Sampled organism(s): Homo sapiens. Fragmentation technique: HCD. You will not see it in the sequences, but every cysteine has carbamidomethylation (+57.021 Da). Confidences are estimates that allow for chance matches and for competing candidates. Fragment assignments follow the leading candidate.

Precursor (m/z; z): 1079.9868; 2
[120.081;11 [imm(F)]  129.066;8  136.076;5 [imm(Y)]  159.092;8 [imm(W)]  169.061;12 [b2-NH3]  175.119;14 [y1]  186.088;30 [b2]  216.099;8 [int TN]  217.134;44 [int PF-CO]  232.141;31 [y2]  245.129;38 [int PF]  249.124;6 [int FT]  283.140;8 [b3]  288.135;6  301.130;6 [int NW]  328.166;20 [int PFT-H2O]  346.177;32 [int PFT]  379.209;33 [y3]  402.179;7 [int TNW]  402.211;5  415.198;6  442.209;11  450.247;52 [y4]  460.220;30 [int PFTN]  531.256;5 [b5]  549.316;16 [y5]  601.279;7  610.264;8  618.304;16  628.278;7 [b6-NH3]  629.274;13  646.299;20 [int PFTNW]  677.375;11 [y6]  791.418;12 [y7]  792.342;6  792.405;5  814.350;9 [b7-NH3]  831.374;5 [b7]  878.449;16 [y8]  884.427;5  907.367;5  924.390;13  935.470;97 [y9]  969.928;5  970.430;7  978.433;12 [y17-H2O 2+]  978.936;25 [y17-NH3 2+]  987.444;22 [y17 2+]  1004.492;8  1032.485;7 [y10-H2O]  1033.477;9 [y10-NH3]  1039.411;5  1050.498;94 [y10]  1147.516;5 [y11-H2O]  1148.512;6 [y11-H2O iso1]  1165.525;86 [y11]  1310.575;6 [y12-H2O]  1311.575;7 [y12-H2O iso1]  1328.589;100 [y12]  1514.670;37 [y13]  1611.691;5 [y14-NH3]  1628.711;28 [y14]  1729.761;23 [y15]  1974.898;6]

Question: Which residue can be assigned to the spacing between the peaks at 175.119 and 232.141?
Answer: Between the peaks lies a gap of 57.022, matching glycine (G), for which the residue mass is 57.021.

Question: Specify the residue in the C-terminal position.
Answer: That is arginine (R).

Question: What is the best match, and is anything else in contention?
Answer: {"GQPFTNWYDN(+0.98)GSNQVAFGR": "confident, 99%"}

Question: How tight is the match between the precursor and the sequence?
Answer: The deviation from the calculated m/z of 1079.9825 is +4.0 ppm.

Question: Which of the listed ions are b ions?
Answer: b2, b3, b5 and b7.

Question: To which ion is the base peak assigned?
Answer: The signal at m/z 1328.589 corresponds to y12, namely the last 12 residues (YDNGSNQVAFGR), charge 1+.